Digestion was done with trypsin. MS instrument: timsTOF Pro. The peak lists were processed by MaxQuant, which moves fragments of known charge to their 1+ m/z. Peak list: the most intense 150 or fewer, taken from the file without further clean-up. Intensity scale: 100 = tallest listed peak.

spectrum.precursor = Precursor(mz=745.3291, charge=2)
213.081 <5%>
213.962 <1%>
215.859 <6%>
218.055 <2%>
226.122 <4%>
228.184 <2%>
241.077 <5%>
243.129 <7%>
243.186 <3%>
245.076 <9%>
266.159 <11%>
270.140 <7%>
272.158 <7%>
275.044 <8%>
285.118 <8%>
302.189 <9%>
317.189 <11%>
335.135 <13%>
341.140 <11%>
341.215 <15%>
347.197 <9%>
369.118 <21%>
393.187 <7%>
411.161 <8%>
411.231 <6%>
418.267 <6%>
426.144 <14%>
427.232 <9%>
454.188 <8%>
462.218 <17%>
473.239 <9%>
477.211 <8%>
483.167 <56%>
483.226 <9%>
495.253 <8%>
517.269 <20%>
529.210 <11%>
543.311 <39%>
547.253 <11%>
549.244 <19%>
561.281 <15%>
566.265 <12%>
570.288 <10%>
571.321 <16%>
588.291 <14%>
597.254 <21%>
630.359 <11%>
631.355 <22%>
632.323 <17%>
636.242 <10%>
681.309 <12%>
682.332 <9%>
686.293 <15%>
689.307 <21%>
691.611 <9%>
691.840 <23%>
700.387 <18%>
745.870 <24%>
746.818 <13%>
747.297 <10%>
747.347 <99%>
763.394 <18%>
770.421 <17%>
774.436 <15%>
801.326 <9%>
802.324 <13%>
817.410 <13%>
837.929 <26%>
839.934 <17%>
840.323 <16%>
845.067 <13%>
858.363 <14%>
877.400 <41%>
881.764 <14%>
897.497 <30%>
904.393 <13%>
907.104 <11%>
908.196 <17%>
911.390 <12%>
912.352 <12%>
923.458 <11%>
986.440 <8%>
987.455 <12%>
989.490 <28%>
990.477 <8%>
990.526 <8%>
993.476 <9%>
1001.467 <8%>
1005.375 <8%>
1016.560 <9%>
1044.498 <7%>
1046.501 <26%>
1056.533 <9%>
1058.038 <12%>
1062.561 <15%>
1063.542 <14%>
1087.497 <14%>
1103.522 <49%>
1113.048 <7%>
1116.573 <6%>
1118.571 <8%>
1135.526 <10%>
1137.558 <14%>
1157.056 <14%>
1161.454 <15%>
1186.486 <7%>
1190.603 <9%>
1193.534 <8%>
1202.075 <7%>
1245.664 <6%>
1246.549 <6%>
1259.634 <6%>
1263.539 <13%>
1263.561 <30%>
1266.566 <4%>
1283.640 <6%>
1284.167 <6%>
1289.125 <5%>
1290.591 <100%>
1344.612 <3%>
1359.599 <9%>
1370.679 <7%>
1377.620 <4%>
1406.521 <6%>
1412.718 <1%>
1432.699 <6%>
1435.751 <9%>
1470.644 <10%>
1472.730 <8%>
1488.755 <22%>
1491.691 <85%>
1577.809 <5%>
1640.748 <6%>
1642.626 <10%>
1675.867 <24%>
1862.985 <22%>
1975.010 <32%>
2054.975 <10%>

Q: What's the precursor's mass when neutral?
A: 1488.644 Da. Working: subtract the proton mass 1.00728 from the m/z, then multiply by 2.

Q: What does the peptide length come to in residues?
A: Peptide length = 14 residues.

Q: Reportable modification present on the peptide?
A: Yes (carbamidomethylation on C3 and deamidation on N11).

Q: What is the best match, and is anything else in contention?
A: EPC(+57.02)GGLEDAVN(+0.98)EAK (firm, 98%)

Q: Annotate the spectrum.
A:
- y3, 347.197
- y4, 462.218
- y5, 561.281
- y6, 632.323
- y7, 747.347
- y9, 989.490
- y9 2+, 495.253
- y10, 1046.501
- y11, 1103.522
- y12, 1263.561
- y12-NH3, 1246.549
- b3-H2O, 369.118
- b4-H2O, 426.144
- b5-H2O, 483.167
- b8-H2O, 840.323

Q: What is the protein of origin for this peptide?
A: Collagen alpha-1(VI) chain (COL6A1, P12109), residues 167 to 180.

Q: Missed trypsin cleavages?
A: There are none.

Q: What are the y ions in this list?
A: y3, y4, y5, y6, y7, y9, y10, y11 and y12.

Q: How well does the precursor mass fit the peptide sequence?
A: Error in ppm: +2.3 (calculated m/z 745.3274).